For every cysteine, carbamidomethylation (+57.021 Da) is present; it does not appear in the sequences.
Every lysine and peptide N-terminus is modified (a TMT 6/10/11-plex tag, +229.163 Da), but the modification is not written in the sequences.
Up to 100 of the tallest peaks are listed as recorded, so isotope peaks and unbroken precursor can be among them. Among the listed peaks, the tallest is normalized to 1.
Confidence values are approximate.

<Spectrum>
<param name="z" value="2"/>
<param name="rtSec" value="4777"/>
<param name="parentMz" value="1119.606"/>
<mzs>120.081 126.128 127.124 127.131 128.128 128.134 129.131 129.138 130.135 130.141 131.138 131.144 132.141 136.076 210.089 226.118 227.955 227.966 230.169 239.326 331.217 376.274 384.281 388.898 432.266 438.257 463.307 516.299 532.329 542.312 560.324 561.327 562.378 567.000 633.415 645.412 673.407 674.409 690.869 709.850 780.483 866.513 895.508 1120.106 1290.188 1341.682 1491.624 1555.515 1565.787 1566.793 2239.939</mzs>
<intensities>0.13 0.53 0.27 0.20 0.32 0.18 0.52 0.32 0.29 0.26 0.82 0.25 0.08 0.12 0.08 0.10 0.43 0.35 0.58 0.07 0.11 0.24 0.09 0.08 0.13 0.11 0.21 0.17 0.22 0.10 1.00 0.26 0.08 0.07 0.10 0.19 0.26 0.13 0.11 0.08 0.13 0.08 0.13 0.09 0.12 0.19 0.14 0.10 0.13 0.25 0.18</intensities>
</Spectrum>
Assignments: imm(F) (120.081) | reporter (126.128) | reporter (127.124) | reporter (127.131) | reporter (128.128) | reporter (128.134) | reporter (129.131) | reporter (129.138) | reporter (130.135) | reporter (130.141) | reporter (131.138) | reporter (131.144) | reporter M+1 (132.141) | internal PQ (226.118) | cleaved tag (230.169) | b1 (331.217) | y1 (376.274) | b2 (432.266) | y2 (463.307) | a3 (532.329) | b3-H2O (542.312) | b3 (560.324) | b3 M+1 (561.327) | y3 (562.378) | y4 (633.415) | a4 (645.412) | b4 (673.407) | b4 M+1 (674.409) | y5 (780.483) | y6 (895.508) | y11 (1565.787) | y11 M+1 (1566.793)
Peptide matches:
- TTQIPQWCVDFAVSK (confidence 0.99)
Modifications: only the fixed ones
Formula: C96[13C]8H162N22[15N]2O28S
Theoretical neutral mass: 2237.1920 Da
Bond coverage: 10 of 14
Protein: ATP-dependent RNA helicase DHX15 homolog (Dhx15, Q7K3M5)

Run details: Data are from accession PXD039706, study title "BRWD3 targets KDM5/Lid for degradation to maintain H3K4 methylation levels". Source organism: Drosophila melanogaster. Sample conditions: material: embryos; time: 18-24 h after egg laying; extract: anti-HA immunoprecipitation; mixed conditions: BRWD3-HA IP and Oregon-R control IP, 3 replicates each. Digestion was done with trypsin. Which instrument and fragmentation? Orbitrap Fusion and HCD.